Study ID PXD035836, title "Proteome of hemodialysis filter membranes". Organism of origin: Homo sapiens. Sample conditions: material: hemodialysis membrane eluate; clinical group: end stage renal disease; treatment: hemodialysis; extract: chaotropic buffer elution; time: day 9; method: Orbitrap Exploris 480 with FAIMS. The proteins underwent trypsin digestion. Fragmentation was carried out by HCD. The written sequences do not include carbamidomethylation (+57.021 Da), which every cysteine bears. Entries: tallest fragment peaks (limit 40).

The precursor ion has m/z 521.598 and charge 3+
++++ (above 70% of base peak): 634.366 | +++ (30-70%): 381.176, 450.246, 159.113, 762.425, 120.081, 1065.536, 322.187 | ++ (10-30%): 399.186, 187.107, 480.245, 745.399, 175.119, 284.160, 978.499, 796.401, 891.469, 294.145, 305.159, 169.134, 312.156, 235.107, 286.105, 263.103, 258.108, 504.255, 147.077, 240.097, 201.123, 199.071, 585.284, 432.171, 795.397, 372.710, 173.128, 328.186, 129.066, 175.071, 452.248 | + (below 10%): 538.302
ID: (pyro)-ESISVSSEQLAQFR
Match confidence: 0.75
Competing matches: anything else (confidence 0.25)
Precursor neutral mass: 1561.772 Da
Ion assignments: imm. F 120.081 | int. SS-CO 147.077 | int. SV-CO 159.113 | int. SI-CO 173.128 | int. SS 175.071 | y1+ 175.119 | int. SV 187.107 | b2+ 199.071 | int. SI 201.123 | int. EQ-H2O 240.097 | int. EQ 258.108 | a3+ 284.160 | b3-H2O+ 294.145 | y2-NH3+ 305.159 | b3+ 312.156 | y2+ 322.187 | b4-H2O+ 381.176 | b4+ 399.186 | int. SSEQ 432.171 | y3+ 450.246 | b5-H2O+ 480.245 | y4-NH3+ 504.255 | b6+ 585.284 | y5+ 634.366 | y6-NH3+ 745.399 | y6+ 762.425 | y7+ 891.469 | y8+ 978.499 | y9+ 1065.536